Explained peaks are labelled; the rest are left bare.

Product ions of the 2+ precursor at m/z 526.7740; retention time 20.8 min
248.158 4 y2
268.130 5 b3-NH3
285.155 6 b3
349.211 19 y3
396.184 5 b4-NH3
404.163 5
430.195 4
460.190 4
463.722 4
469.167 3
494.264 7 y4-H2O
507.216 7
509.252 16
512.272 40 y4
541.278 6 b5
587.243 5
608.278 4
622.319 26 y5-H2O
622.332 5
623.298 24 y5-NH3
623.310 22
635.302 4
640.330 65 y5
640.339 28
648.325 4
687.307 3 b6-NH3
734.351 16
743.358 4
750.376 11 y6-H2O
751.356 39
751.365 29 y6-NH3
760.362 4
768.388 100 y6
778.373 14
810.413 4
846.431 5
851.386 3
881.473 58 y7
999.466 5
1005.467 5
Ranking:
1) GNLQQYTTK [0.98]
Chemical formula: C45H73N13O16 | Calculated mass: 1051.5298 Da | Bond coverage: 6 of 8 | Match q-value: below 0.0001 | Measured neutral mass: 1051.533 Da | Stretches of unproven order: G1-N2, T8-K9

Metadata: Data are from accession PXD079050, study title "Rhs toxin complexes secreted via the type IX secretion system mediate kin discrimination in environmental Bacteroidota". Organism: Chryseobacterium nematophagum. Sample conditions: material: culture supernatant (secreted proteins); genotype: wild type; time: overnight culture; extract: TCA precipitation. The peptides result from digestion with trypsin. Analysis was carried out on timsTOF HT.